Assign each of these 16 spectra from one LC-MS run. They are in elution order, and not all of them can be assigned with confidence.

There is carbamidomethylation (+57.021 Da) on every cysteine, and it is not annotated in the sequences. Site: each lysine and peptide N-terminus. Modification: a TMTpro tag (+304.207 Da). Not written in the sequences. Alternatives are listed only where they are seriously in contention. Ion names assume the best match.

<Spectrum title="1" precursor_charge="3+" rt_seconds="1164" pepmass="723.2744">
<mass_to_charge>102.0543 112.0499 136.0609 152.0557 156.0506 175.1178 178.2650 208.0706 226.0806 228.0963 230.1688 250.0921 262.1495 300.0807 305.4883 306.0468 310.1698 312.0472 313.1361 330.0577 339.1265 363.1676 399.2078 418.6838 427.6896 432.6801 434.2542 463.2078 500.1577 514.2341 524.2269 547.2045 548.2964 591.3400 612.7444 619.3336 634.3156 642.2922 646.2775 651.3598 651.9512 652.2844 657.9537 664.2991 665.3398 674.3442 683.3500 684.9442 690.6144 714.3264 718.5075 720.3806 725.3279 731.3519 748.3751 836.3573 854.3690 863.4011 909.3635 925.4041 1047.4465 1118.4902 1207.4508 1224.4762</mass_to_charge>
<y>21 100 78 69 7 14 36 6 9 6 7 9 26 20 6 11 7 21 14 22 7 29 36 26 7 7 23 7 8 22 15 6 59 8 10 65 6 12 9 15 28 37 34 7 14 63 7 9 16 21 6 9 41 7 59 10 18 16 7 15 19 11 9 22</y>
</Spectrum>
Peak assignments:
175.1178,y1
262.1495,y2
399.2078,y3
514.2341,y4
642.2922,y5
434.2542,b1
548.2964,b2
619.3336,b3
748.3751,b4
863.4011,b5
313.1361,y5-NH3++
725.3279,y6-H3PO4
363.1676,y6-H3PO4++
854.3690,y7-H3PO4
427.6896,y7-H3PO4++
925.4041,y8-H3PO4
463.2078,y8-H3PO4++
731.3519,b4-NH3
1047.4465,b7-H3PO4
1118.4902,b8-H3PO4
591.3400,a3
720.3806,a4
690.6144,parent-H3PO4+++
102.0543,immonium E
Best candidate: ENAEDS(+79.97)DAET(+79.97)QDHSR - 98%
Precursor error: -2.4 ppm
Explained intensity: 41%
Observed mass: 2166.801 Da

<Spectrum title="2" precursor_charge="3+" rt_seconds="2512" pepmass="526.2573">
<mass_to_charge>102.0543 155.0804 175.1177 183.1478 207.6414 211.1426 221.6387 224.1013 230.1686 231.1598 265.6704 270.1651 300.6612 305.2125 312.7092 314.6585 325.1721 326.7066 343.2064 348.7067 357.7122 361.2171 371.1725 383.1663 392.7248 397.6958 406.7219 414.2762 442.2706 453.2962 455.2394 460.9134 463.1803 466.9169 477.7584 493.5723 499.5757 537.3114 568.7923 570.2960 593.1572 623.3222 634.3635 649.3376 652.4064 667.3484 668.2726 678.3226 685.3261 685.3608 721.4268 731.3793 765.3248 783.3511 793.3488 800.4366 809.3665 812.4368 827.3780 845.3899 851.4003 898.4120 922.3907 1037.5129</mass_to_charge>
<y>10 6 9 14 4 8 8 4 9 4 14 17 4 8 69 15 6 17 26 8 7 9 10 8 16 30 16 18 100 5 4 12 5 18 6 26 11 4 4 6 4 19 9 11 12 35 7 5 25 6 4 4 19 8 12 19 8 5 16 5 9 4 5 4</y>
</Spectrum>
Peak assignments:
175.1177,y1
343.2064,y3
668.2726,y6
765.3248,y7
383.1663,y7++
463.1803,y8++
442.2706,b1
221.6387,b1++
270.1651,b2++
652.4064,b3
326.7066,b3++
812.4368,b4
406.7219,b4++
570.2960,y6-H3PO4
667.3484,y7-H3PO4
827.3780,y8-H3PO4
1037.5129,y10-H3PO4
568.7923,b8-H3PO4++
414.2762,a1
155.0804,PG internal
183.1478,PL-CO internal
211.1426,PL internal
371.1725,PLC internal
305.2125,tag ion
Best candidate: HPLCPGTS(+79.97)PAR - 90%; or HPLCPGT(+79.97)SPAR - 5%
Positional isomers that this scan does not fully resolve.
Precursor error: -3.3 ppm
Explained intensity: 46%
Observed mass: 1575.750 Da

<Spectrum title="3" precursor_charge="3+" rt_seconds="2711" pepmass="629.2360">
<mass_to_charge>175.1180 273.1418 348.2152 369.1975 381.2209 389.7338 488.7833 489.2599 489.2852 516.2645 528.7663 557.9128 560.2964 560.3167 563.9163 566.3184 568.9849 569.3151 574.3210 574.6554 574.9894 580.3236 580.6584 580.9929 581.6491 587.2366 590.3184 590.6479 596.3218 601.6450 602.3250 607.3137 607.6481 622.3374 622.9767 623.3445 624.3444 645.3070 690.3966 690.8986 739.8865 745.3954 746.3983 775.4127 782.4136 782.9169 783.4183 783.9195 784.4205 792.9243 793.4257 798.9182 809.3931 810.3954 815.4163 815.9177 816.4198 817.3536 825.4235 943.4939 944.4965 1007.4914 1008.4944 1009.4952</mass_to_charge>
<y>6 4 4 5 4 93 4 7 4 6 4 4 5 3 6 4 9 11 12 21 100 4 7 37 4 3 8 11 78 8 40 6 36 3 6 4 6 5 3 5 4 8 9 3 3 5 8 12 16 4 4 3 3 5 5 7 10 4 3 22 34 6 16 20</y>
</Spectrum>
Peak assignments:
175.1180,y1
369.1975,y3
516.2645,y4
645.3070,y5
817.3536,y7
587.2366,b2
489.2599,b2-H3PO4
560.2964,b3-H3PO4
Best candidate: S(+79.97)DAES(+79.97)DGDEFGHR - 75%
Observed mass: 1884.686 Da

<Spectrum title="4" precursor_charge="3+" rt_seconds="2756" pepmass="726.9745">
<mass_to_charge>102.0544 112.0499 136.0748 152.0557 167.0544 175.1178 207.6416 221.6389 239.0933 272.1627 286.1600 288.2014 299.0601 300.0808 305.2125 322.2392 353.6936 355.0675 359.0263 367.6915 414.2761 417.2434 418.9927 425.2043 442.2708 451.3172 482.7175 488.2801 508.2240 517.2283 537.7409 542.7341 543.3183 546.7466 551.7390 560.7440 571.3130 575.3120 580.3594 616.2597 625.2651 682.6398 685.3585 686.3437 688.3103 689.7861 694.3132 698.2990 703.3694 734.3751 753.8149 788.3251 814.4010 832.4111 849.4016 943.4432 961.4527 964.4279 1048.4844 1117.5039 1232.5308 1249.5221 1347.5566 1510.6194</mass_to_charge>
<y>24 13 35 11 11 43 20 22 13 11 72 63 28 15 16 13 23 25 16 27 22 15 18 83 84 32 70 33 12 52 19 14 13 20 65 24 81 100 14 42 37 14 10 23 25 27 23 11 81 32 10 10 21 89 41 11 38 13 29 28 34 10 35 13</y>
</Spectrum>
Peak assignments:
175.1178,y1
288.2014,y2
417.2434,y3
488.2801,y4
575.3120,y5
703.3694,y6
832.4111,y7
961.4527,y8
1048.4844,y9
442.2708,b1
221.6389,b1++
571.3130,b2
286.1600,b2++
734.3751,b3
367.6915,b3++
849.4016,b4
425.2043,b4++
964.4279,b5
482.7175,b5++
685.3585,y6-H2O
686.3437,y6-NH3
814.4010,y7-H2O
943.4432,y8-H2O
1117.5039,y10-H3PO4
1232.5308,y11-H3PO4
1347.5566,y12-H3PO4
1510.6194,y13-H3PO4
517.2283,b6-H3PO4++
560.7440,b7-H3PO4++
1249.5221,b8-H3PO4
625.2651,b8-H3PO4++
689.7861,b9-H3PO4++
753.8149,b10-H3PO4++
414.2761,a1
543.3183,a2
694.3132,parent-H3PO4+++
102.0544,immonium E
136.0748,immonium Y
305.2125,tag ion
Best candidate: HEYDDS(+79.97)SEEQSAEIR - 98%
Precursor error: -2.7 ppm
Explained intensity: 75%
Observed mass: 2177.902 Da

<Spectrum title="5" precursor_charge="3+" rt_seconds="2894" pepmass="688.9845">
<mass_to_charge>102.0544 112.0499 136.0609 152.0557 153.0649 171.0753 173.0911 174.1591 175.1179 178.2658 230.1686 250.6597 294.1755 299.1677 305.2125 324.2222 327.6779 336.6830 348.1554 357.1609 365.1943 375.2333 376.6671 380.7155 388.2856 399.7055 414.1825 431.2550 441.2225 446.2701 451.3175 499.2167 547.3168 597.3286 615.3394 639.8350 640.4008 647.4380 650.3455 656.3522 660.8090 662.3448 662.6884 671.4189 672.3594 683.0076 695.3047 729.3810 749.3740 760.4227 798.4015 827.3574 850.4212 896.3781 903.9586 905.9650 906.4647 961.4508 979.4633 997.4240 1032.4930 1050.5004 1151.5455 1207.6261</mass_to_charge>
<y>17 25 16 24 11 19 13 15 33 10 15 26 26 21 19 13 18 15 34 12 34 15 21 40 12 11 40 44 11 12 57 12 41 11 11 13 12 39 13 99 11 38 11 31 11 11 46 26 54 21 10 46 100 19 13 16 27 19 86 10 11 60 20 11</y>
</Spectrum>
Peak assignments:
175.1179,y1
375.2333,y3
446.2701,y4
547.3168,y5
662.3448,y6
749.3740,y7
850.4212,y8
979.4633,y9
1050.5004,y10
1151.5455,y11
827.3574,b6
961.4508,y9-H2O
1032.4930,y10-H2O
431.2550,b2-H3PO4
615.3394,b4-H3PO4
695.3047,b4-H2O
672.3594,b5-H3PO4
729.3810,b6-H3PO4
896.3781,b7-H2O
997.4240,b8-H2O
173.0911,TA internal
102.0544,immonium E
305.2125,tag ion
Best candidate: GS(+79.97)PSGGSTAETSDTASIR - 98%
Precursor error: -0.8 ppm
Explained intensity: 46%
Observed mass: 2063.932 Da

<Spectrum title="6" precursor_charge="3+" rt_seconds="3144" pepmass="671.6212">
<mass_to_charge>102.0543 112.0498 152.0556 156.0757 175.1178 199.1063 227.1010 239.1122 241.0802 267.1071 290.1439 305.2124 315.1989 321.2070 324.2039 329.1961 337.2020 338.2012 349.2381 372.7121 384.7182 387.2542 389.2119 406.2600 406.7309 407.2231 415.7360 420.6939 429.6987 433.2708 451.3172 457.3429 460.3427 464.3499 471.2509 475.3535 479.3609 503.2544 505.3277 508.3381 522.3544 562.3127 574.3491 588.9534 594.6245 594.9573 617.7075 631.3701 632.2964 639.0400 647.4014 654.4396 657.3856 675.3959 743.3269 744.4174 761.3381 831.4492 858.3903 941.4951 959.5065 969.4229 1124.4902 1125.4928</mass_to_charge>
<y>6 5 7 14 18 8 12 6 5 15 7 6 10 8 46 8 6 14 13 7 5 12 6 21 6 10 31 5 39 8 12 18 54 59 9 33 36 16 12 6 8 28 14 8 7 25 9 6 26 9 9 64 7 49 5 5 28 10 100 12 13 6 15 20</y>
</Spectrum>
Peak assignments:
175.1178,y1
290.1439,y2
389.2119,y3
503.2544,y4
632.2964,y5
761.3381,y6
858.3903,y7
429.6987,y7++
406.2600,b1
505.3277,b2
743.3269,y6-H2O
420.6939,y7-H2O++
969.4229,y8-NH3
574.3491,b3-H3PO4
675.3959,b4-H3PO4
102.0543,immonium E
305.2124,tag ion
Best candidate: TVS(+79.97)TSS(+79.97)QPEENVDR - 45%; or TVS(+79.97)TS(+79.97)SQPEENVDR - 35%; or TVST(+79.97)SS(+79.97)QPEENVDR - 10%; or TVST(+79.97)S(+79.97)SQPEENVDR - 5%
Positional isomers that this scan does not fully resolve.
Observed mass: 2011.842 Da

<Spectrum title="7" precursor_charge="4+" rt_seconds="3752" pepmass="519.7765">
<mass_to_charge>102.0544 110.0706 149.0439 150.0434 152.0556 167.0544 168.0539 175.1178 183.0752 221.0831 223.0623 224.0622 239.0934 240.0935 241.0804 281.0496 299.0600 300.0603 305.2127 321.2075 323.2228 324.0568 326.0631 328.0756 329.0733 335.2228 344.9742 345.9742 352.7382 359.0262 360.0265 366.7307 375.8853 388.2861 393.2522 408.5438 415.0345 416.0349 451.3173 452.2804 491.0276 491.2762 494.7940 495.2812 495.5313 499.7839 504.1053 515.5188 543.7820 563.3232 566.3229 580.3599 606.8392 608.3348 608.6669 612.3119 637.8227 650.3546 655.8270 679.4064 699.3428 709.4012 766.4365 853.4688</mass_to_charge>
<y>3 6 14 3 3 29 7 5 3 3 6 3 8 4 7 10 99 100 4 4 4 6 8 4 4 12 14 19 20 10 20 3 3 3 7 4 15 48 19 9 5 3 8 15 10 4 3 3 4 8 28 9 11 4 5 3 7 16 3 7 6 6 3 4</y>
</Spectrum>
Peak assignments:
175.1178,y1
352.7382,y3++
543.7820,y6++
612.3119,y7++
408.5438,y7+++
655.8270,y8++
699.3428,y9++
452.2804,b1
566.3229,b2
679.4064,b3
766.4365,b4
853.4688,b5
494.7940,y6-H3PO4++
563.3232,y7-H3PO4++
606.8392,y8-H3PO4++
650.3546,y9-H3PO4++
637.8227,b9-H3PO4++
495.2812,parent-H3PO4++++
515.5188,parent-NH3++++
110.0706,immonium H
305.2127,tag ion
495.5313,parent-H3PO4++++ 13C
Best candidate: FNLSSHSQS(+79.97)PKR - 70%; or FNLSSHS(+79.97)QSPKR - 30%
Positional isomers that this scan does not fully resolve.
Observed mass: 2075.077 Da

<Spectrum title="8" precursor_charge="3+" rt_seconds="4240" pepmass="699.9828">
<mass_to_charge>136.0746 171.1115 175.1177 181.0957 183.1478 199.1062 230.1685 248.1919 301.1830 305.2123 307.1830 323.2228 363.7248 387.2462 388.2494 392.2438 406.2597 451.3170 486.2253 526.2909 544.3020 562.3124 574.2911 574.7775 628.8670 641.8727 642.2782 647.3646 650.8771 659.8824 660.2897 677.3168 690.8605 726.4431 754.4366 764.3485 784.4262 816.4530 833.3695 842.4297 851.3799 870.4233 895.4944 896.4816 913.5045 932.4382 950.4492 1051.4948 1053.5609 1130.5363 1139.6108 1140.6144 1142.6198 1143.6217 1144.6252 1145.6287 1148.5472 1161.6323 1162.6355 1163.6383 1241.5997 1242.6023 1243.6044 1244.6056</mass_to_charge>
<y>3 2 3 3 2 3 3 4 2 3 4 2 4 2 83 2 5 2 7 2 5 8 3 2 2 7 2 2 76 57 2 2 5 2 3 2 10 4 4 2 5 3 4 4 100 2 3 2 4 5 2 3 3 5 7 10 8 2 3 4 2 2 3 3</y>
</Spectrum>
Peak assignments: no ion series assigned
Best candidate: unassigned
Observed mass: 2096.927 Da

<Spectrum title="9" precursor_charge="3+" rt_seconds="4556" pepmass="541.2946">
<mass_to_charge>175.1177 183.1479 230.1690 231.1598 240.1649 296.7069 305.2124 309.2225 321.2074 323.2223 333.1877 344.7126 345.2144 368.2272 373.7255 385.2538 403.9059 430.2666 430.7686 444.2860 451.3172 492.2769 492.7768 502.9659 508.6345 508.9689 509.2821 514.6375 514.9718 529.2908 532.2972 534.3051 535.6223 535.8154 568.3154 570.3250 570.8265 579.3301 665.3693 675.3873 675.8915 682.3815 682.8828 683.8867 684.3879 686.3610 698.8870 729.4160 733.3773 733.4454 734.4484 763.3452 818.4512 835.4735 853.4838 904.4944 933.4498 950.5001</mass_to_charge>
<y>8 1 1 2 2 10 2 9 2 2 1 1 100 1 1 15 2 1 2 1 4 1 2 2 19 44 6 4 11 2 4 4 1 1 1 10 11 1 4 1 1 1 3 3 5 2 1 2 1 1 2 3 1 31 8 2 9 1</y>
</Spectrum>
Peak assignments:
175.1177,y1
385.2538,y3
763.3452,y6
933.4498,y8
231.1598,b1++
345.2144,b3++
373.7255,b4++
430.2666,b5++
535.8154,b7++
368.2272,y3-NH3
568.3154,y5-H3PO4
665.3693,y6-H3PO4
333.1877,y6-H3PO4++
835.4735,y8-H3PO4
950.5001,y9-H3PO4
532.2972,y10-H3PO4++
729.4160,b4-NH3
570.3250,b8-H3PO4++
675.3873,b10-H3PO4++
508.6345,parent-H3PO4+++
535.6223,parent-NH3+++
305.2124,tag ion
430.7686,b5++ 13C
570.8265,b8-H3PO4++ 13C
675.8915,b10-H3PO4++ 13C
Best candidate: RLDGLPNS(+79.97)PIR - 99%
Precursor error: -3.3 ppm
Explained intensity: 62%
Observed mass: 1620.862 Da

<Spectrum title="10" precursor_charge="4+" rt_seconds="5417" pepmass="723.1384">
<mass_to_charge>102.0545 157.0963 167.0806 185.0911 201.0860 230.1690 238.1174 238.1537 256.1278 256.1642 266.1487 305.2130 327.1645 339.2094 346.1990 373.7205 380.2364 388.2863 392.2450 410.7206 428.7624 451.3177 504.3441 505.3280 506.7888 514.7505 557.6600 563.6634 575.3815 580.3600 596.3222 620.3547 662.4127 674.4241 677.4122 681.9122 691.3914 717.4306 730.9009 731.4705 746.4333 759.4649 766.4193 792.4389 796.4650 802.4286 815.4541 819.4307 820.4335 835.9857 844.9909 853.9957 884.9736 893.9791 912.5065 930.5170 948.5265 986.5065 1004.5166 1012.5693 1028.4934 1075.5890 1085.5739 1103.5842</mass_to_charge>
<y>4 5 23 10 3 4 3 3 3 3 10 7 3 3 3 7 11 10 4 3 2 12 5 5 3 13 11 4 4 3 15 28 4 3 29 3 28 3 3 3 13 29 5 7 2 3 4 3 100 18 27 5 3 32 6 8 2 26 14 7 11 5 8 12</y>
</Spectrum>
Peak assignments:
451.3177,y1
580.3600,y2
677.4122,y3
339.2094,y3++
1028.4934,y6
514.7505,y6++
730.9009,y7++
766.4193,y8++
893.9791,y11++
596.3222,y11+++
392.2450,b1
505.3280,b2
620.3547,b3
691.3914,b4
820.4335,b5
1004.5166,b7
1103.5842,b8
746.4333,y4-H3PO4
373.7205,y4-H3PO4++
930.5170,y6-H3PO4
681.9122,y7-H3PO4++
717.4306,y8-H3PO4++
796.4650,y10-H3PO4++
844.9909,y11-H3PO4++
884.9736,y11-H2O++
802.4286,b5-H2O
986.5065,b7-H2O
1085.5739,b8-H2O
792.4389,a5
1075.5890,a8
157.0963,PS-CO internal
167.0806,PS-H2O internal
185.0911,PS internal
201.0860,AE internal
238.1174,PSA-H2O internal
256.1278,PSA internal
327.1645,PSAA internal
504.3441,AK internal
575.3815,AAK internal
662.4127,SAAK internal
759.4649,PSAAK internal
102.0545,immonium E
305.2130,tag ion
Best candidate: SLDAEPSVPSAAKPSS(+79.97)PEK - 98%
Precursor error: -3.8 ppm
Explained intensity: 82%
Observed mass: 2888.524 Da

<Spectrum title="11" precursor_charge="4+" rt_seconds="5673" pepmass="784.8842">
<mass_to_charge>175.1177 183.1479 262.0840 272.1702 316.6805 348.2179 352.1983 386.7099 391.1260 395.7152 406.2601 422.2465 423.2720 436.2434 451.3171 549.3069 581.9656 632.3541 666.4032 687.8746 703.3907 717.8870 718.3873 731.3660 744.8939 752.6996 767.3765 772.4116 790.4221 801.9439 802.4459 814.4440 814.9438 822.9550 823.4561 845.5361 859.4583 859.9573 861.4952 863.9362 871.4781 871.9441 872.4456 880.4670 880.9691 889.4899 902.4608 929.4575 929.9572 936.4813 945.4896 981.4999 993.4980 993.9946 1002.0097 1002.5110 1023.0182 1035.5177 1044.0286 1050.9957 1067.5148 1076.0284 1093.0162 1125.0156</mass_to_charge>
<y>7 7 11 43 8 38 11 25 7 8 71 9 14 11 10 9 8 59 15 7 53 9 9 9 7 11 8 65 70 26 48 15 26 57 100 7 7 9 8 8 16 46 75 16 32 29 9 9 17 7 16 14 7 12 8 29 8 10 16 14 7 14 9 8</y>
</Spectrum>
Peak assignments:
175.1177,y1
272.1702,y2
902.4608,y7
871.9441,y14++
929.4575,y15++
1050.9957,y17++
406.2601,b1
632.3541,b3
703.3907,b4
790.4221,b5
889.4899,b6
717.8870,y12-H3PO4++
822.9550,y14-H3PO4++
880.4670,y15-H3PO4++
1002.0097,y17-H3PO4++
772.4116,b5-H2O
871.4781,b6-H2O
861.4952,a6
262.0840,M(+15.99)N internal
391.1260,M(+15.99)NE internal
718.3873,y12-H3PO4++ 13C
823.4561,y14-H3PO4++ 13C
872.4456,y14++ 13C
880.9691,y15-H3PO4++ 13C
929.9572,y15++ 13C
Best candidate: TPEASVM(+15.99)NEDPISNLCRPPLRS(+79.97)PR - 95%
Precursor error: -2.9 ppm
Explained intensity: 62%
Observed mass: 3135.508 Da

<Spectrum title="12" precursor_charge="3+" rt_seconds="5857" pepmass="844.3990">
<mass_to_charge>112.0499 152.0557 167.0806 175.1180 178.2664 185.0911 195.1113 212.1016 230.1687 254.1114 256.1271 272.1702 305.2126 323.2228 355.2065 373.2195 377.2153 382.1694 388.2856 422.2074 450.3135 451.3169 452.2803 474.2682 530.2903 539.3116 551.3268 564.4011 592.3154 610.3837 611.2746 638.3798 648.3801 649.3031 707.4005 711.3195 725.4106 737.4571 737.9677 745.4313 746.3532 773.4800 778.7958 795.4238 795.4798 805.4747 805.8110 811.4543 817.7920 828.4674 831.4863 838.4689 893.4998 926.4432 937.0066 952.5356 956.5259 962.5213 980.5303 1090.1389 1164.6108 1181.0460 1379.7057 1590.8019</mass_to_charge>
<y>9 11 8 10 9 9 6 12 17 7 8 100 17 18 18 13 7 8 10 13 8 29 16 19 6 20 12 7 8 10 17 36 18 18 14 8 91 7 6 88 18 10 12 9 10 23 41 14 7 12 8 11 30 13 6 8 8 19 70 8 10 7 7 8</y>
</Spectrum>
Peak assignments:
175.1180,y1
272.1702,y2
649.3031,y5
746.3532,y6
422.2074,y7++
452.2803,b1
539.3116,b2
638.3798,b3
725.4106,b4
893.4998,b6
980.5303,b7
1164.6108,b9
1379.7057,b11
355.2065,y3-H3PO4
551.3268,y5-H3PO4
648.3801,y6-H3PO4
745.4313,y7-H3PO4
373.2195,y7-H3PO4++
926.4432,y8-H3PO4
707.4005,b4-H2O
962.5213,b7-H2O
1590.8019,b13-H3PO4
610.3837,a3
952.5356,a7
167.0806,SP-H2O internal
185.0911,SP internal
195.1113,PP internal
256.1271,SPA internal
305.2126,tag ion
Best candidate: FSVSPASPSSQQT(+79.97)PPPVT(+79.97)PR - 98%
Precursor error: -3.1 ppm
Explained intensity: 63%
Observed mass: 2530.175 Da

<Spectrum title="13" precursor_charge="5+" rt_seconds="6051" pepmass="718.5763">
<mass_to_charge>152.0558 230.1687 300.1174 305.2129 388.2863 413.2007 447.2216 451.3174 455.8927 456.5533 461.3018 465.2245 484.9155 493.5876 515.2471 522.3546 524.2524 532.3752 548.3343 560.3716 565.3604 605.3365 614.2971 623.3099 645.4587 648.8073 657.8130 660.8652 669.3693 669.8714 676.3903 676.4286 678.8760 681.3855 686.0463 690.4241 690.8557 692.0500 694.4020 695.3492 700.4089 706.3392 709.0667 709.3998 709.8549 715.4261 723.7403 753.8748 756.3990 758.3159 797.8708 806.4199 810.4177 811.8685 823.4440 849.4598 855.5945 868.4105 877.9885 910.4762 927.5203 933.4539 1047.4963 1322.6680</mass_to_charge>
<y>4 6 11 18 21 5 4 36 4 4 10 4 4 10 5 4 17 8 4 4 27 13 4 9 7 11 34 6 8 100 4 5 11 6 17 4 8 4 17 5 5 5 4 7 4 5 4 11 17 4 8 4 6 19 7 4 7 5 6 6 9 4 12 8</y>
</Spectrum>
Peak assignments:
451.3174,y1
565.3604,y2
694.4020,y3
823.4440,y4
910.4762,y5
1322.6680,y9
877.9885,y10++
927.5203,y11++
695.3492,b4
933.4539,b6
1047.4963,b7
524.2524,b7++
811.8685,b12++
868.4105,b13++
756.3990,b15+++
548.3343,y2-NH3
676.3903,y3-H2O
806.4199,y4-NH3
515.2471,b7-H2O++
614.2971,b9-H2O++
657.8130,b10-H3PO4++
706.3392,b11-H3PO4++
300.1174,PSD internal
413.2007,PSDL internal
532.3752,VK internal
645.4587,LVK internal
855.5945,PLLVK internal
305.2129,tag ion
Best candidate: TSSDHTNPTS(+79.97)PLLVKPSDLSEENK - 65%; or TSSDHTNPT(+79.97)SPLLVKPSDLSEENK - 30%
Positional isomers that this scan does not fully resolve.
Observed mass: 3587.845 Da

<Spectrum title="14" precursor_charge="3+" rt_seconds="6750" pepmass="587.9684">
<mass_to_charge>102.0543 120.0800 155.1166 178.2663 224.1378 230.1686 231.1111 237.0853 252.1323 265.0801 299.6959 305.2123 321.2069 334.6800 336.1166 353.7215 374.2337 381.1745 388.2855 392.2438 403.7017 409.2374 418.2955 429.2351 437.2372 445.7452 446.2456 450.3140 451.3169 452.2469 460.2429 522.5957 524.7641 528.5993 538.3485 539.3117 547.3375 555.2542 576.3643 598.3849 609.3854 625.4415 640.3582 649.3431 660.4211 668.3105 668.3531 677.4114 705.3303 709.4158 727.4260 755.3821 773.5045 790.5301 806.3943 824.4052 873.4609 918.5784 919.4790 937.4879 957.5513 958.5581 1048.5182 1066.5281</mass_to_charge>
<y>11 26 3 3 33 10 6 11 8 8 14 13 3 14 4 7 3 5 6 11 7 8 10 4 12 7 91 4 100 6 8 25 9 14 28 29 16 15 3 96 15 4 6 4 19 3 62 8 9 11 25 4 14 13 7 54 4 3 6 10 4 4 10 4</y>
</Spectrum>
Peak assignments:
451.3169,y1
598.3849,y2
299.6959,y2++
727.4260,y3
392.2438,b1
539.3117,b2
668.3531,b3
755.3821,b4
709.4158,y3-H2O
824.4052,b5-H3PO4
937.4879,b6-H3PO4
1066.5281,b7-H3PO4
640.3582,a3
102.0543,immonium E
120.0800,immonium F
305.2123,tag ion
Best candidate: SFESS(+79.97)LEFK - 98%
Precursor error: -2.8 ppm
Explained intensity: 48%
Observed mass: 1760.883 Da

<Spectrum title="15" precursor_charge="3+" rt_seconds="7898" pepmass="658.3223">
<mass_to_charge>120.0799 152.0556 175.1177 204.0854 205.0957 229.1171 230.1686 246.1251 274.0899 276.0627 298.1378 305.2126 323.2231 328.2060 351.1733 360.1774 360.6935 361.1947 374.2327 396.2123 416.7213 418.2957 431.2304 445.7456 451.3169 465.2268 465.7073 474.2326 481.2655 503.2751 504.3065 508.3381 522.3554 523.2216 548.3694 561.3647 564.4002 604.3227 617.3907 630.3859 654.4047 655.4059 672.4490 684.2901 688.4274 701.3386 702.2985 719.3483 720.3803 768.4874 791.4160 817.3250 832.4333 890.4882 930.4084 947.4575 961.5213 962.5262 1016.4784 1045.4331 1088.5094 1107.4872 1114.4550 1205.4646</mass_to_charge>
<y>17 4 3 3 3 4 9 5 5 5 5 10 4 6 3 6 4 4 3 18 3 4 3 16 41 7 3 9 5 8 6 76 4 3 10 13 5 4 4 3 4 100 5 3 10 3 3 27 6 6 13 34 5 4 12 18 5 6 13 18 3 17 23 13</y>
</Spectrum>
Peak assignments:
451.3169,y1
508.3381,y2
655.4059,y3
328.2060,y3++
768.4874,y4
702.2985,b3
817.3250,b4
930.4084,b5
1045.4331,b6
1205.4646,b7
503.2751,b2-H3PO4
604.3227,b3-H3PO4
684.2901,b3-H2O
719.3483,b4-H3PO4
832.4333,b5-H3PO4
947.4575,b6-H3PO4
1107.4872,b7-H3PO4
205.0957,FG internal
229.1171,DL internal
276.0627,DC internal
120.0799,immonium F
305.2126,tag ion
Best candidate: S(+79.97)ETDLDCIFGK - 98%
Precursor error: -3.0 ppm
Explained intensity: 62%
Observed mass: 1971.945 Da

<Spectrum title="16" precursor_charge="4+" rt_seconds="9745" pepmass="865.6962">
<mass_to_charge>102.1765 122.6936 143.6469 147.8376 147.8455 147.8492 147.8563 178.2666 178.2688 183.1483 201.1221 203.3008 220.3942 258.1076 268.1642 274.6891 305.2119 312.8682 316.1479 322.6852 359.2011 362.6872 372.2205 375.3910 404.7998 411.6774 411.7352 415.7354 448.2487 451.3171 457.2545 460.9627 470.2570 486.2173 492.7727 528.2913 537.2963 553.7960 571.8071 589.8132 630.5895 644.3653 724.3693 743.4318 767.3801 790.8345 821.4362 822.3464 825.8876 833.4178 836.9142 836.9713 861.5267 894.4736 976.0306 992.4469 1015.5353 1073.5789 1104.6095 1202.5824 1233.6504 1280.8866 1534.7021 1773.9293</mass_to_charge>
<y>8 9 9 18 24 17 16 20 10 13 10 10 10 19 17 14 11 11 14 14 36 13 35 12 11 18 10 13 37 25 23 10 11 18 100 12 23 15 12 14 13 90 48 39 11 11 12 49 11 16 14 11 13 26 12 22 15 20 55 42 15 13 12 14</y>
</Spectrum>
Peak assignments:
359.2011,y3
822.3464,y7
411.6774,y7++
992.4469,y9
1202.5824,y11
644.3653,b4
743.4318,b5
1073.5789,b9
724.3693,y7-H3PO4
362.6872,y7-H3PO4++
894.4736,y9-H3PO4
1104.6095,y11-H3PO4
1233.6504,y12-H3PO4
268.1642,PLG internal
316.1479,SLD internal
470.2570,LDLQ internal
486.2173,DLQE internal
305.2119,tag ion
Best candidate: GPGQVSTAASALSLDLQEVEPLGLPQAS(+79.97)PSR - 85%
Precursor error: -1.8 ppm
Explained intensity: 41%
Observed mass: 3458.756 Da

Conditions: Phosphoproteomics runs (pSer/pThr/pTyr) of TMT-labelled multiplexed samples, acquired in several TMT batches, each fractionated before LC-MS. The sample: fraction: 1. Enzymatic digestion was performed using trypsin. MS/MS fragmentation: HCD.